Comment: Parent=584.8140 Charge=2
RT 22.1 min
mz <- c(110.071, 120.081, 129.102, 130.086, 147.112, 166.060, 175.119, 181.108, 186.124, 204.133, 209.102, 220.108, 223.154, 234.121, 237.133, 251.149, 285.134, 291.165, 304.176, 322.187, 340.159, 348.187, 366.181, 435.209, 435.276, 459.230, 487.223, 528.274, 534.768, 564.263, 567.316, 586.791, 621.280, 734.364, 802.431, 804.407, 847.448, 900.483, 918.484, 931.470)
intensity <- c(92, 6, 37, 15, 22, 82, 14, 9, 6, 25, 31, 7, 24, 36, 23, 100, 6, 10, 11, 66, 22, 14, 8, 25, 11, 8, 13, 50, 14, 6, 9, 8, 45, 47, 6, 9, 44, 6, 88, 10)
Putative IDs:
- IHAIIGESGSGK	99%
Modifications: none
Chemical formula: C50H85N15O17
Cleavages seen: 10 of 11
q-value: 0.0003
Measured neutral mass: 1167.613 Da
Fragment annotation: 110.07 = Imm-H | 129.10 = y1-H2O | 130.09 = y1-NH3 | 147.11 = y1 | 181.11 = internal-HA-CO | 186.12 = y2-H2O | 204.13 = y2 | 209.10 = internal-HA | 223.15 = a2 | 251.15 = b2 | 291.17 = y3 | 304.18 = b3-H2O | 322.19 = b3 | 348.19 = y4 | 528.27 = y11^2 | 564.26 = y6 | 621.28 = y7 | 734.36 = y8 | 847.45 = y9 | 918.48 = y10

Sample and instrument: Peptides were generated by digestion with trypsin. Run on Orbitrap Exploris 480, fragmented with HCD.